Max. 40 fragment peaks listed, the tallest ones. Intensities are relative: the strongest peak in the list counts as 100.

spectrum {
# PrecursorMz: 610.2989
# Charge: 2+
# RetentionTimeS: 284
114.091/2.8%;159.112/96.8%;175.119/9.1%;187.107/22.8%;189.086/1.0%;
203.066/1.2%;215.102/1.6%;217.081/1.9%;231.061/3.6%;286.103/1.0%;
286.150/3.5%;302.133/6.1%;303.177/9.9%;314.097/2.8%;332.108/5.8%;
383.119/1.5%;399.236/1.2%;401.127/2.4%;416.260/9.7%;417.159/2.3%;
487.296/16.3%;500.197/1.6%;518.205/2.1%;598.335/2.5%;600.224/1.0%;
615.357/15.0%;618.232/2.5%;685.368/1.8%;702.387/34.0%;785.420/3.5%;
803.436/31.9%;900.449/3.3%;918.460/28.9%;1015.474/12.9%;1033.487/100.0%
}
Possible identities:
* SVDDTSQAIQR: confident, 99%
Modifications: none
Chemical formula: C48H82N16O21
Monoisotopic mass: 1218.5840 Da
Backbone bonds with an ion: 9 of 10
Measured neutral mass: 1218.583 Da
Assignments: 159.112 is a2, 175.119 is y1, 187.107 is b2, 189.086 is internal TS, 203.066 is internal DD-28, 215.102 is internal VD, 217.081 is internal DT, 231.061 is internal DD, 286.150 is y2-17, 302.133 is b3, 303.177 is y2, 314.097 is internal DDT-18, 332.108 is internal DDT, 399.236 is y3-17, 416.260 is y3, 417.159 is b4, 487.296 is y4, 500.197 is b5-18, 518.205 is b5, 615.357 is y5, 702.387 is y6, 785.420 is y7-18, 803.436 is y7, 900.449 is y8-18, 918.460 is y8, 1015.474 is y9-18, 1033.487 is y9

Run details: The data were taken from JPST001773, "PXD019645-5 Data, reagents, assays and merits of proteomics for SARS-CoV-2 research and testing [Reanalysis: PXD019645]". Proteins were subjected to digestion with trypsin. Spectrometer: Orbitrap Fusion Lumos.